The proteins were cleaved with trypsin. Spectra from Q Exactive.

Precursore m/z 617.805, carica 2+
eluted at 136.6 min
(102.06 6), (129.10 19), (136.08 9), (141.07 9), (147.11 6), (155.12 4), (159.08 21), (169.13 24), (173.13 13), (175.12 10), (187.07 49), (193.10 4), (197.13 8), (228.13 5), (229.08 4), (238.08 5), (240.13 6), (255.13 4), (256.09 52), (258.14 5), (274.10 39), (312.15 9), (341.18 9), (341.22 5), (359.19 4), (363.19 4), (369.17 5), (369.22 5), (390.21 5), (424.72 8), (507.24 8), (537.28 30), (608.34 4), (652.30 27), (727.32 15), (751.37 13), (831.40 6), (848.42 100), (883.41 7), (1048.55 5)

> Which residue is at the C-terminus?
The residue is arginine (R).

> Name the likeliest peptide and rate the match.
GESLPVDFTNR [confident]

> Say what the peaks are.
{"y1": 175.12, "y3": 390.21, "y4": 537.28, "y5": 652.30, "y6": 751.37, "y7": 848.42, "y7^2+": 424.72, "y9": 1048.55, "b2": 187.07, "b3": 274.10, "y7-NH3": 831.40, "b3-H2O": 256.09, "b4-H2O": 369.17, "a2": 159.08, "internal-PV-CO": 169.13, "internal-PV": 197.13, "internal-PVD": 312.15, "imm(E)": 102.06}
Likely interfering peptide: EKPTGIINLGVGYGSSEK/3 at m/z 616.99, with y1 147.11, b2 258.14, y3 363.19, y5 507.24, y7 727.32, y9 883.41